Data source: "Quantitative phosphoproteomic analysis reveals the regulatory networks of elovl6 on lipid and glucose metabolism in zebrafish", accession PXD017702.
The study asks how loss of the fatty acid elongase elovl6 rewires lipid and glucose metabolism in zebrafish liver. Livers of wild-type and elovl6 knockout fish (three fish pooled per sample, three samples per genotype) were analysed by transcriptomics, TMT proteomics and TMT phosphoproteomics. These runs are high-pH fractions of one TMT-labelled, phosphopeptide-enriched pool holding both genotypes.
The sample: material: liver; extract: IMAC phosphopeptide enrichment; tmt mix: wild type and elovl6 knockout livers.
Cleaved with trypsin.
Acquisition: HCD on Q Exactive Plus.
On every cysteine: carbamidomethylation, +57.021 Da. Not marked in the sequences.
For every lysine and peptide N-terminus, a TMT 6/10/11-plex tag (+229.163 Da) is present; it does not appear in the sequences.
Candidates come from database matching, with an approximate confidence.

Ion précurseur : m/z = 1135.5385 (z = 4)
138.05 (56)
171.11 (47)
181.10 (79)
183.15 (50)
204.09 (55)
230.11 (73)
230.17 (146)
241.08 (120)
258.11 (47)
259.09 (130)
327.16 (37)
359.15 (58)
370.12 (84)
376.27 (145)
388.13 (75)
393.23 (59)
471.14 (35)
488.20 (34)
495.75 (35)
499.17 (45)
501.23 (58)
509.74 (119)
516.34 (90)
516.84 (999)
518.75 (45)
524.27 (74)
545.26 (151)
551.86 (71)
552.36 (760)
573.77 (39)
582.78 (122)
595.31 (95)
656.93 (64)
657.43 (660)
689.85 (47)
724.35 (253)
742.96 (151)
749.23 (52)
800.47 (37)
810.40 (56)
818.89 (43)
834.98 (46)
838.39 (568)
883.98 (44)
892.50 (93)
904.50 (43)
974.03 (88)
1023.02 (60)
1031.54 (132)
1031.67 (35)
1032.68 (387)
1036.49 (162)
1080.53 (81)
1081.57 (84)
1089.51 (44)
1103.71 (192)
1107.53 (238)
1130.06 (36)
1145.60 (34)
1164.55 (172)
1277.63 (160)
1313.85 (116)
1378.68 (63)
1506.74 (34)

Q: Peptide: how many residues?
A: 34 residues.

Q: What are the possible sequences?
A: {"YMAENPTAGLTQEEEEEEVDYDS(+79.97)DGNPIAPTTKK": "confident, 99%"}

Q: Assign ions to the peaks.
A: 171.11 -> int(GL), 230.11 -> int(TQ), 230.17 -> whole tag, 241.08 -> int(EE-H2O), 258.11 -> int(QE), 259.09 -> int(EE), 327.16 -> int(PTAG), 359.15 -> int(TQE), 370.12 -> int(EEE-H2O), 376.27 -> y1, 388.13 -> int(EEE), 393.23 -> b1, 488.20 -> int(TQEE), 516.84 -> y5++, 524.27 -> b2, 552.36 -> y6++, 595.31 -> b3, 657.43 -> y8++, 724.35 -> b4, 742.96 -> y10++, 800.47 -> y11++, 810.40 -> a5, 834.98 -> y12-H3PO4++, 838.39 -> b5, 883.98 -> y12++, 892.50 -> y13-H3PO4++, 974.03 -> y14-H3PO4++, 1023.02 -> y14++, 1031.54 -> y15-H3PO4++, 1032.68 -> y5, 1036.49 -> b7, 1080.53 -> y15++, 1089.51 -> b8-H2O, 1103.71 -> y6, 1107.53 -> b8, 1130.06 -> y16++, 1145.60 -> y17-H3PO4++, 1164.55 -> b9, 1277.63 -> b10, 1313.85 -> y8, 1378.68 -> b11, 1506.74 -> b12